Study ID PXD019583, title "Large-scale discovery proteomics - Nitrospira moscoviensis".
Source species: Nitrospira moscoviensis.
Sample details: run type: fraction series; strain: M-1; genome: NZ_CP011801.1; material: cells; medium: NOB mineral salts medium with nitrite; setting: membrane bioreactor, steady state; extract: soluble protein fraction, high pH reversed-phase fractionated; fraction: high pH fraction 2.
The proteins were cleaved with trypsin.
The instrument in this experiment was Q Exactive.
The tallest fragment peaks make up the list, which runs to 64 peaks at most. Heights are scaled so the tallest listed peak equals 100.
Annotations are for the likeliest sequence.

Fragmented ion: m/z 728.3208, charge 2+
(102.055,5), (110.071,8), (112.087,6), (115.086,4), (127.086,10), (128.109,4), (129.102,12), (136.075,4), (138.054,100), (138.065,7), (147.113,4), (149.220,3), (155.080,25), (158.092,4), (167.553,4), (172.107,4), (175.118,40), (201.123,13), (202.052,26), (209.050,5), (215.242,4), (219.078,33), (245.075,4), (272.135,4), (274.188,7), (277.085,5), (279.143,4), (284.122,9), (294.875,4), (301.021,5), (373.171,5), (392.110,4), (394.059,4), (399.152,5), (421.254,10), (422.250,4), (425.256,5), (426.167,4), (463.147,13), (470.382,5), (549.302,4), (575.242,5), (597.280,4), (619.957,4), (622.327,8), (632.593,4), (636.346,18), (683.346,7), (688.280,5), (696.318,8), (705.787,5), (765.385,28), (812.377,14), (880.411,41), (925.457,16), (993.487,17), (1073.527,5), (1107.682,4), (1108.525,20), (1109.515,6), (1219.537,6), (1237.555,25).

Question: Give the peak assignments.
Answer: 102.055: imm E; 112.087: imm R-NH3; 155.080: b(2)-CH4SO; 158.092: y(1)-NH3; 175.118: y(1); 219.078: b(2); 274.188: y(2); 284.122: b(3)-CH4SO; 392.110: internal M(+15.99)ED; 399.152: b(4)-CH4SO; 421.254: y(3); 463.147: b(4); 636.346: y(5); 696.318: parent-CH4SO(2+); 765.385: y(6); 880.411: y(7); 993.487: y(8); 1108.525: y(9); 1237.555: y(10)

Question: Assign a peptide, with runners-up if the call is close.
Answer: AM(+15.99)EDIDESQFVR
Probability correct: 0.99
Alternatives: none in contention

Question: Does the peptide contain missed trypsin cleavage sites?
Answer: No site was missed.